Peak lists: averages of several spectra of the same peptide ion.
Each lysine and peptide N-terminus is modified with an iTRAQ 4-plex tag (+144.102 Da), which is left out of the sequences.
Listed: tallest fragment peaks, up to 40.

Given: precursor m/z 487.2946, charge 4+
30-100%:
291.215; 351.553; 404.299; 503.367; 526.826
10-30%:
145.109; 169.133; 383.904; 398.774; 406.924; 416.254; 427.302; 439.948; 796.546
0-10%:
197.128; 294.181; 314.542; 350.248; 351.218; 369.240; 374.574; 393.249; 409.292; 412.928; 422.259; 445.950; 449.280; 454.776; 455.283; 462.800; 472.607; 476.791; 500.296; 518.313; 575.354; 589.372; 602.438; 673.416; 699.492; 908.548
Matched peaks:
291.215,y1
404.299,y2
503.367,y3
602.438,y4
699.492,y5
350.248,y5^2
796.546,y6
398.774,y6^2
476.791,b6-NH3^2
526.826,b7-H3PO4^2
575.354,b8-H3PO4^2
673.416,b10-H3PO4^2
462.800,prec-H3PO4^4
169.133,int(PV-CO)
197.128,int(PV)
294.181,int(PPV)
393.249,int(PPVV)
145.109,intact tag
Suggested sequence: EAVRPKT[Phospho]PPVVIK
Confidence: very high
Other possibilities: n/a
Mods: phosphorylation on T7
Elemental formula: C78[13C]9H153N21[15N]3O23P
Monoisotopic mass: 1945.1491 Da
Share of listed intensity explained: 57%
Protein match: Synapse-associated protein 1 (Syap1, Q9D5V6)
Species: Mus musculus

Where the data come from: The biological material was derived from Mus musculus. Dissociation method: HCD.